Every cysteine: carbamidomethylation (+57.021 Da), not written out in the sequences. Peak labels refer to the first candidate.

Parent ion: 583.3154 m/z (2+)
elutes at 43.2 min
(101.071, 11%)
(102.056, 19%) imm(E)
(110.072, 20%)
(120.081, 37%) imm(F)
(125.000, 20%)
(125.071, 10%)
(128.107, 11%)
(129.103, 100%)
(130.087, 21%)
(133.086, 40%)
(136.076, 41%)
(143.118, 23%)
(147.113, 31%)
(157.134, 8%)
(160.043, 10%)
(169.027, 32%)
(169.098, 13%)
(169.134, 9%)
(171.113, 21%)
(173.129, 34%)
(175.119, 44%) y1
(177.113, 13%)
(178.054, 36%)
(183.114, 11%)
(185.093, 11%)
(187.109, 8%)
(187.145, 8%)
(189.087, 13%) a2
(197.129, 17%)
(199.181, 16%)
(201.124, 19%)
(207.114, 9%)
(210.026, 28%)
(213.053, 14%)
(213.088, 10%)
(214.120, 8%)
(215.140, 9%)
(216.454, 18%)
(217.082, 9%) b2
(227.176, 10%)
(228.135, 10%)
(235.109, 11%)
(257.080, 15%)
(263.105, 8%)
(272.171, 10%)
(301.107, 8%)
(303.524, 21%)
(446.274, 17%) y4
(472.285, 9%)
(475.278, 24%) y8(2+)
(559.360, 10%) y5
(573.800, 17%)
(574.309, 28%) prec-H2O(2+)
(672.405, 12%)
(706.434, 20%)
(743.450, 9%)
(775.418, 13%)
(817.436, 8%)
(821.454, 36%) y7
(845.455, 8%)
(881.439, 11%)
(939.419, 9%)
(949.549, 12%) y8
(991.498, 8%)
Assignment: SEKDFLGTIR (confidence 99%)
Chemical formula: C51H84N14O17
Mass error: +2.0 ppm
Matched intensity: 22%
Backbone bonds with an ion: 5 of 9
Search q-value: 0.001
From protein: Sugar phosphate isomerase/epimerase (KB449_27810, A0ABT6TRC8)
Residues: 17-26

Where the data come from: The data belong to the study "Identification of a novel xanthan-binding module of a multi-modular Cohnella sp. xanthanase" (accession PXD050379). The sample under study is from Cohnella sp. The sample: strain: 56 VKM B-36720; genome: JAZDQE000000000; material: culture supernatant (secretome); extract: in-gel tryptic digest. Digestion of the proteins employed trypsin. The instrument was Q Exactive HF, and the fragmentation method was HCD.